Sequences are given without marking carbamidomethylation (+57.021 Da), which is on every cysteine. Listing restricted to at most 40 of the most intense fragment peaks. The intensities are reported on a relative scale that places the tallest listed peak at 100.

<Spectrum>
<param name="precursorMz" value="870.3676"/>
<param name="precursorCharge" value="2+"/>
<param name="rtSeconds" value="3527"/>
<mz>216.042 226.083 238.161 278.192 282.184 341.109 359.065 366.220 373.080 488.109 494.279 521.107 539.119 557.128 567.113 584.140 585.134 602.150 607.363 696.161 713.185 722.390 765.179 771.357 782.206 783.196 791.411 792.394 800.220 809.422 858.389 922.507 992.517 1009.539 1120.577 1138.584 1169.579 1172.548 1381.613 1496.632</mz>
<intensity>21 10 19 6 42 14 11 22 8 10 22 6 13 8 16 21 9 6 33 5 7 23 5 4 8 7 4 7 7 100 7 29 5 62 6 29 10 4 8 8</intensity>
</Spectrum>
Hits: {"ENDY[Phospho]ESISDLQQGR[Label:13C(6)]": "high"}
PTMs: phosphorylation on Y4 and a heavy SILAC label on R14
Molecular formula: C61[13C]6H105N20O32P
Theoretical neutral mass: 1738.7143 Da
Mass error: +3.7 ppm
Bond coverage: 11 of 13
Protein: Phosphoprotein associated with glycosphingolipid-enriched microdomains 1 (PAG1, Q9NWQ8)
Protein positions: 414-427
Species: Homo sapiens
Order not fixed by the main ion series: E1-N2, G13-R14
Explained peaks: y2 (238.16), y3 (366.22), y4 (494.28), y5 (607.36), y6 (722.39), y7 (809.42), y8 (922.51), y9 (1009.54), y10 (1138.58), y11 (1381.61), y12 (1496.63), b4 (602.15), y7-H2O (791.41), y7-NH3 (792.39), y9-NH3 (992.52), y10-H2O (1120.58), b2-H2O (226.08), b3-H2O (341.11), b4-H2O (584.14), b5-H2O (713.19), b6-H2O (800.22), internal DY[Phospho] (359.07), internal Y[Phospho]E (373.08), internal DY[Phospho]E (488.11), imm. Y(ph) (216.04)

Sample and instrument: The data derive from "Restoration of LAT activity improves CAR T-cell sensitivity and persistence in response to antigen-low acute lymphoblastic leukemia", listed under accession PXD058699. Sample source (organism): Homo sapiens. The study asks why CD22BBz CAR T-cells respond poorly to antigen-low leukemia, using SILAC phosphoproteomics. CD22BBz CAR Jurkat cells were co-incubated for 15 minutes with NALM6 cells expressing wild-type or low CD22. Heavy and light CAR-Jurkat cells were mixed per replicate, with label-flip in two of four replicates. Sample conditions: strain: Jurkat (CD22BBz CAR clone) co-incubated with NALM6; material: cells; time: 15 min co-incubation; extract: phosphopeptides (TiO2 and Fe-NTA enrichment); fraction: high pH fraction 6. Digestion: trypsin. The instrument in this experiment was Q Exactive HF-X; ions were fragmented by HCD.